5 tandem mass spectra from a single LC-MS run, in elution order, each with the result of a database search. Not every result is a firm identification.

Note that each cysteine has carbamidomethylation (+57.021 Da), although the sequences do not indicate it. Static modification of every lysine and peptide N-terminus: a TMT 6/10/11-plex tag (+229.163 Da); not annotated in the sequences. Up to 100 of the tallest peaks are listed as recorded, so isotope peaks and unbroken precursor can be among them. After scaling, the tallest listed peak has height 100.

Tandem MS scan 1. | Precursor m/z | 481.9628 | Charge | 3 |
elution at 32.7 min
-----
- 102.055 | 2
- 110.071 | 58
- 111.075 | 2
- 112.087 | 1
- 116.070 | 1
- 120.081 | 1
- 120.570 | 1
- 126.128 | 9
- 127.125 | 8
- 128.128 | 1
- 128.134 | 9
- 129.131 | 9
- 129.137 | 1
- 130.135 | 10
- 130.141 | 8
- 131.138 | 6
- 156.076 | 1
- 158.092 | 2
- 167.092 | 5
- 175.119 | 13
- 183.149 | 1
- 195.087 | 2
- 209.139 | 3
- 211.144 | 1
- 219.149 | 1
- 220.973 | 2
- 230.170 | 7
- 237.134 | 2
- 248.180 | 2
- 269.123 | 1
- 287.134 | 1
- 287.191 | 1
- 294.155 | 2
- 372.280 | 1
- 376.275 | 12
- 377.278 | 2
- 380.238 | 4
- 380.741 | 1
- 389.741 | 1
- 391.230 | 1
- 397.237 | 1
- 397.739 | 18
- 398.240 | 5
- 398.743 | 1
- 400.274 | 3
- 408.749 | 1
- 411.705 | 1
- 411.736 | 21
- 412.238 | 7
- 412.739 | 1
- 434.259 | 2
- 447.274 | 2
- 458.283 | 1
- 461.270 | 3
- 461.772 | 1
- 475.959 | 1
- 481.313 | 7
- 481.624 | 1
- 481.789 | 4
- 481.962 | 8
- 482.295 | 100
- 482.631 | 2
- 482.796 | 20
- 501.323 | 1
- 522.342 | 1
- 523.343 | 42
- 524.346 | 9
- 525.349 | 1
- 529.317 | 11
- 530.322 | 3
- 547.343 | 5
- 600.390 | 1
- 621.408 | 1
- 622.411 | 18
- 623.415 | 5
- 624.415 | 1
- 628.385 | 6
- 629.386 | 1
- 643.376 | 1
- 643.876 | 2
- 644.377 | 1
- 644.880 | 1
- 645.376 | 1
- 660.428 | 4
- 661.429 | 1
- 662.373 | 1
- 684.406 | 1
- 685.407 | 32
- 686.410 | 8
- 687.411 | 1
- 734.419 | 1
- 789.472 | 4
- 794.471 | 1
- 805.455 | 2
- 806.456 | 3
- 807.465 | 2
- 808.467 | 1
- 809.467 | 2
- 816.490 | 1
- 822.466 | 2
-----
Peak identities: y1 = 376.275; y2 = 523.343; y3 = 622.411; y4 2+ = 380.238; y5 = 816.490; y5 2+ = 408.749; y6 2+ = 458.283; b1 = 287.191; b2 = 400.274; b3 = 529.317; b4 = 628.385; b5 = 685.407; b6 = 822.466; b6 2+ = 411.736; b7 2+ = 461.270; a2 = 372.280; a3 = 501.323; a4 = 600.390; a6 = 794.471; precursor-H2O 3+ = 475.959; precursor 3+ = 481.962; int(GH-CO) = 167.092; int(GH) = 195.087; int(HV-CO) = 209.139; int(HV) = 237.134; int(VGH) = 294.155; immonium E = 102.055; immonium H = 110.071; immonium F = 120.081; whole tag = 230.170; tag reporter = 126.128; tag reporter = 127.125; tag reporter = 128.128; tag reporter = 128.134; tag reporter = 129.131; tag reporter = 129.137; tag reporter = 130.135; tag reporter = 130.141; tag reporter = 131.138; immonium H isotope = 111.075; y1 isotope = 377.278; y4 2+ isotope = 380.741; b6 2+ isotope = 412.238; b6 2+ 2nd isotope = 412.739; b7 2+ isotope = 461.772; y2 isotope = 524.346; y2 2nd isotope = 525.349; b3 isotope = 530.322; y3 isotope = 623.415; y3 2nd isotope = 624.415; b4 isotope = 629.386; b5 isotope = 686.410; b5 2nd isotope = 687.411
First choice: GIEVGHVFK (0.99)
Calculated mass: 1442.8651 Da
Error: +1.0 ppm
Explained intensity: 61%

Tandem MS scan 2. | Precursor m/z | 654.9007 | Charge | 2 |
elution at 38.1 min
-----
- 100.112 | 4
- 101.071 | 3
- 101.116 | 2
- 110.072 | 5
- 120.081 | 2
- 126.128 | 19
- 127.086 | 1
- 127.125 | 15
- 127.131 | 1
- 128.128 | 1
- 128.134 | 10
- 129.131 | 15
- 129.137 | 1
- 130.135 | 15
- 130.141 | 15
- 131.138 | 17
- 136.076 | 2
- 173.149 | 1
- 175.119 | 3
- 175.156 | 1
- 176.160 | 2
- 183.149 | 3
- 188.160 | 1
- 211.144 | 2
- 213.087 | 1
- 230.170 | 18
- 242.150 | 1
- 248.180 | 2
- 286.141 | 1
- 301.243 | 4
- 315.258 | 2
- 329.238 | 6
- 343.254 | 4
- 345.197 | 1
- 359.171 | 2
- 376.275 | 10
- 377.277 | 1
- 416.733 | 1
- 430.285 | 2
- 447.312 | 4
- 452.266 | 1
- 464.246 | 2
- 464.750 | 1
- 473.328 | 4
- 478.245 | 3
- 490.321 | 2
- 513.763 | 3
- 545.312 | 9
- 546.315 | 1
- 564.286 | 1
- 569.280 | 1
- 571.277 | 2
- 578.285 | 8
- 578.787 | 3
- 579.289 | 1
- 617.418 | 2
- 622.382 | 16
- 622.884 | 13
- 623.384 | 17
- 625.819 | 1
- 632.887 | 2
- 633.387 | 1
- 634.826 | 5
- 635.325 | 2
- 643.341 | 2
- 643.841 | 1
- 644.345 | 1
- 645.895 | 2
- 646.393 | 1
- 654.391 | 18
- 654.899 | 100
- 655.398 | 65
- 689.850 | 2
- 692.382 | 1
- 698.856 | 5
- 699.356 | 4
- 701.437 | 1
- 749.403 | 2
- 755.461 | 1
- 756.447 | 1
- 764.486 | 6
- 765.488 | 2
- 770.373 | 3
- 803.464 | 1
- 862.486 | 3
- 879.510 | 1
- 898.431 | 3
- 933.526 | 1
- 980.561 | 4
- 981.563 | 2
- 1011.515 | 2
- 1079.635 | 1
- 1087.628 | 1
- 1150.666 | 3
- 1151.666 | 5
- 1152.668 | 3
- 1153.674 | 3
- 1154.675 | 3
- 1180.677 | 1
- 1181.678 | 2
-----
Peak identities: y1 = 376.275; y2 = 447.312; y4 = 617.418; y5 = 764.486; y6 = 879.510; y7 = 980.561; b1 = 329.238; b2 = 430.285; b3 = 545.312; b4 = 692.382; b5 = 749.403; b6 = 862.486; b7 = 933.526; a1 = 301.243; precursor-H2O 2+ = 645.895; precursor 2+ = 654.899; int(GIA) = 242.150; immonium F = 120.081; whole tag = 230.170; tag reporter = 126.128; tag reporter = 127.125; tag reporter = 127.131; tag reporter = 128.128; tag reporter = 128.134; tag reporter = 129.131; tag reporter = 129.137; tag reporter = 130.135; tag reporter = 130.141; tag reporter = 131.138; y1 isotope = 377.277; b3 isotope = 546.315; precursor-H2O 2+ isotope = 646.393; precursor 2+ isotope = 655.398; y5 isotope = 765.488; y7 isotope = 981.563
First choice: VTDFGIAK (0.99)
Calculated mass: 1307.7855 Da
Error: +1.0 ppm
Explained intensity: 64%

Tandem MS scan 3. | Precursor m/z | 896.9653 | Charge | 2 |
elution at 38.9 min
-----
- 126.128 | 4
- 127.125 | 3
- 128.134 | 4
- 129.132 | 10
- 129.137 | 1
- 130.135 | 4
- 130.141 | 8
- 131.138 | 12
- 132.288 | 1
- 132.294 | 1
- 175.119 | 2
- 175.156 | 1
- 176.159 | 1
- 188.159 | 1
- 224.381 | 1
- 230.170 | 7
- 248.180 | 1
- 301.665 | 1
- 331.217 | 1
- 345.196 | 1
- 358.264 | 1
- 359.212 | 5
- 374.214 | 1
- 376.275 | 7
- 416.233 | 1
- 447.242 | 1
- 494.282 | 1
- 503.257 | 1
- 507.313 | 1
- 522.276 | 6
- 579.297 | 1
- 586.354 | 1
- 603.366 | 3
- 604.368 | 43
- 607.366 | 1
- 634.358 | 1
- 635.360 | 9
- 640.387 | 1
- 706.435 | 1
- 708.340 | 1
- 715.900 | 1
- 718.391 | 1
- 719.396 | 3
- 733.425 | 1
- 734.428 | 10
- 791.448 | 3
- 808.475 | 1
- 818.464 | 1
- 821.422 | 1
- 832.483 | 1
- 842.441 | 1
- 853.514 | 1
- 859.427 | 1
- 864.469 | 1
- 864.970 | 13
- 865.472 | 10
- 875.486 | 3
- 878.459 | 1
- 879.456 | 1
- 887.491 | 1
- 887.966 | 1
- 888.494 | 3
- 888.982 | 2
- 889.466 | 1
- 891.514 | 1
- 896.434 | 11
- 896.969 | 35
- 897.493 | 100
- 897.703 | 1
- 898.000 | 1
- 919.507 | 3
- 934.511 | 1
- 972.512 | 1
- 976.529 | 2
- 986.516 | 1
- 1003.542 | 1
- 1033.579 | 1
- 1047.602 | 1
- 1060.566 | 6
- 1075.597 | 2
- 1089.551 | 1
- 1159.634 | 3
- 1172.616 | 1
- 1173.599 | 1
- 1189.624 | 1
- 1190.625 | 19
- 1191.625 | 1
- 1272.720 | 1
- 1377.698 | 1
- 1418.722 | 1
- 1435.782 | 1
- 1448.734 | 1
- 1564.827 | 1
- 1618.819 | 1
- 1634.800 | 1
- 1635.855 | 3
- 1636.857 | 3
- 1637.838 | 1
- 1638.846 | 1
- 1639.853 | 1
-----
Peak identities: y1 = 175.119; y3 = 374.214; y4 = 503.257; y7 = 859.427; y8 = 972.512; y11 = 1377.698; y12 = 1448.734; b1 = 345.196; b2 = 416.233; b3 = 579.297; b4 = 708.340; b5 = 821.422; b6 = 934.511; b7 = 1033.579; b12 = 1618.819; precursor-H2O 2+ = 887.966; precursor 2+ = 896.969; whole tag = 230.170; tag reporter = 126.128; tag reporter = 127.125; tag reporter = 128.134; tag reporter = 129.132; tag reporter = 129.137; tag reporter = 130.135; tag reporter = 130.141; tag reporter = 131.138
First choice: DAYEILVQEEAQR (0.90)
Calculated mass: 1791.9206 Da
Error: -2.5 ppm
Explained intensity: 25%
Another precursor seems to contribute: EYLVGQGVDPMK, charge 2, m/z 897.50; its peaks: y1 = 376.275; y2 = 507.313; b2 = 522.276; y3 = 604.368; b3 = 635.360; y4 = 719.396; b4 = 734.428; b5 = 791.448; y5 = 818.464; y6 = 875.486; b6 = 919.507; b7 = 976.529; y7 = 1003.542; y8 = 1060.566; b8 = 1075.597; y9 = 1159.634; b9 = 1190.625; y10 = 1272.720; b11 = 1418.722; y11 = 1435.782

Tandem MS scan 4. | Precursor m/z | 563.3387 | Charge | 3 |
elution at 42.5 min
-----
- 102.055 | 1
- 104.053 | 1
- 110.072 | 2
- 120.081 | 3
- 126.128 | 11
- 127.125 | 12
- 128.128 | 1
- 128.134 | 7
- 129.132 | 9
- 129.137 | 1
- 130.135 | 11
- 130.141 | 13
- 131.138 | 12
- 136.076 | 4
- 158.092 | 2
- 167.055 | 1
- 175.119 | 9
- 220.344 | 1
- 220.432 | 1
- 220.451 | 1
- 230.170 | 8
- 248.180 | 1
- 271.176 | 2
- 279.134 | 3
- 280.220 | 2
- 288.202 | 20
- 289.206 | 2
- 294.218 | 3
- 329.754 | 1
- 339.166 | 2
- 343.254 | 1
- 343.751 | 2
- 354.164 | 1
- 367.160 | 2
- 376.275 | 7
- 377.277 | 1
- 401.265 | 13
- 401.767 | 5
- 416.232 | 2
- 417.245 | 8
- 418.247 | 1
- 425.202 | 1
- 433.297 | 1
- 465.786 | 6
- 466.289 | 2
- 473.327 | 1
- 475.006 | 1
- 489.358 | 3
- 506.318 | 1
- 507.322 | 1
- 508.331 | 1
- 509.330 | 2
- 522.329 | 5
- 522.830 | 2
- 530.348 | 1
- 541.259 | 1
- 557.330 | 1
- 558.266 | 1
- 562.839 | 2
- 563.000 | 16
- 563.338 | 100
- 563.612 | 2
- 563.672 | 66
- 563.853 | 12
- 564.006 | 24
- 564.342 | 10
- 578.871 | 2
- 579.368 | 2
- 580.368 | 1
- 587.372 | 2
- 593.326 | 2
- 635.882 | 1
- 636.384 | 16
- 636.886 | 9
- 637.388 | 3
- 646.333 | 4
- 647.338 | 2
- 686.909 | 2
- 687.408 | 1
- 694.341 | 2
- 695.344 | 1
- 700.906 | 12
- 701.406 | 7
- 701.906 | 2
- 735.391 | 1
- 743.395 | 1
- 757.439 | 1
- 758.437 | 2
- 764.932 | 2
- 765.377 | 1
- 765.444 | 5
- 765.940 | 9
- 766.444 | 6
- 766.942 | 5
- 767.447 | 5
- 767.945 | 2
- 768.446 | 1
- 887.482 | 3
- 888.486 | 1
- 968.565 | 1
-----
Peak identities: y1 = 175.119; y2 = 288.202; y3 = 417.245; y6 = 758.437; y7 = 887.482; b1 2+ = 294.218; b2 2+ = 343.751; b3 2+ = 401.265; b4 2+ = 465.786; b5 2+ = 522.329; b6 2+ = 578.871; b7 2+ = 636.384; b8 2+ = 700.906; y1-NH3 = 158.092; y2-NH3 = 271.176; precursor-H2O 3+ = 557.330; precursor 3+ = 563.338; immonium E = 102.055; whole tag = 230.170; tag reporter = 126.128; tag reporter = 127.125; tag reporter = 128.128; tag reporter = 128.134; tag reporter = 129.132; tag reporter = 129.137; tag reporter = 130.135; tag reporter = 130.141; tag reporter = 131.138; y2 isotope = 289.206; b3 2+ isotope = 401.767; y3 isotope = 418.247; b4 2+ isotope = 466.289; b5 2+ isotope = 522.830; precursor 3+ isotope = 563.672; precursor 3+ 2nd isotope = 564.006; precursor 3+ 3rd isotope = 564.342; b6 2+ isotope = 579.368; b7 2+ isotope = 636.886; b7 2+ 2nd isotope = 637.388; b8 2+ isotope = 701.406; b8 2+ 2nd isotope = 701.906; y7 isotope = 888.486
First choice: KVDEIIDELR (0.99)
Calculated mass: 1686.9922 Da
Error: +1.2 ppm
Explained intensity: 75%

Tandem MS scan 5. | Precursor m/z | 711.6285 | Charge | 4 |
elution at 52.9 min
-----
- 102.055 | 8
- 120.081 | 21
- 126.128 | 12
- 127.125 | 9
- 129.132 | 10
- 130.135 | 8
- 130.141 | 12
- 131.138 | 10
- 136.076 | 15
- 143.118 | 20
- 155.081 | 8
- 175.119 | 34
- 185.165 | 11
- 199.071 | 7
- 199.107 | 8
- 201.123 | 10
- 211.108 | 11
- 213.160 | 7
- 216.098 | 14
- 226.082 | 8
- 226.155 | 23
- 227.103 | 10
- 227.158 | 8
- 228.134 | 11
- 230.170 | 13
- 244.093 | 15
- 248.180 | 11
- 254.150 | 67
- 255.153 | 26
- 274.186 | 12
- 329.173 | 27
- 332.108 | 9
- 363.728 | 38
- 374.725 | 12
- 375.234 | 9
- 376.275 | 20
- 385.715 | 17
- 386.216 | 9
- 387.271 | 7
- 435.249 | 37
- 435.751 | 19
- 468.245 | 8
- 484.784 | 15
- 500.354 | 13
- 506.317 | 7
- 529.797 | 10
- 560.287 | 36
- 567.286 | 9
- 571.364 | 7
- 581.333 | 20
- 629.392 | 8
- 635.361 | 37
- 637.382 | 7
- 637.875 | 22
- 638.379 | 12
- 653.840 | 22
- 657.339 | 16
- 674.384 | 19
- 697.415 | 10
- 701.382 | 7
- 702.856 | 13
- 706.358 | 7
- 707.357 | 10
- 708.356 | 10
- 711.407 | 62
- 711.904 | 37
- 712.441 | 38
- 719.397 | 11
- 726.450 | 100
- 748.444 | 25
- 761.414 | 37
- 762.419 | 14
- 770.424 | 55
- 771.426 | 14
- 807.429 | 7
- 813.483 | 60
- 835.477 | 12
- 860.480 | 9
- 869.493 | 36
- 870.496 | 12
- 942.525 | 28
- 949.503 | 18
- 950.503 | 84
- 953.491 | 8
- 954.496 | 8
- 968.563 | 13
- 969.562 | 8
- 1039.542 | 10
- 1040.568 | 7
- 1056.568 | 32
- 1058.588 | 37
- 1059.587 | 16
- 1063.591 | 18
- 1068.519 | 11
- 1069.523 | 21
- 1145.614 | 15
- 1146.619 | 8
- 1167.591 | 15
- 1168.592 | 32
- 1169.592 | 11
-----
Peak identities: y1 = 175.119; y3 = 375.234; y6 = 674.384; y7 = 761.414; y8 = 860.480; y10 = 1058.588; y10 2+ = 529.797; y11 = 1145.614; b4 = 560.287; b5 = 657.339; b6 = 770.424; b7 = 869.493; b8 = 968.563; y10-H2O = 1040.568; int(TDD) = 332.108; immonium E = 102.055; whole tag = 230.170; tag reporter = 126.128; tag reporter = 127.125; tag reporter = 129.132; tag reporter = 130.135; tag reporter = 130.141; tag reporter = 131.138; y7 isotope = 762.419; b6 isotope = 771.426; b7 isotope = 870.496; b8 isotope = 969.562; y10 isotope = 1059.587; y11 isotope = 1146.619
First choice: ASGDPLVVLTDDASQSPTVSGLESIR (0.50); else ASGDPIVVLTDDASQSPTVSGLESIR (0.50)

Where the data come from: The sample comes from Oceanidesulfovibrio marinus. enzyme=trypsin. Spectra from Q Exactive Plus, fragmentation method HCD.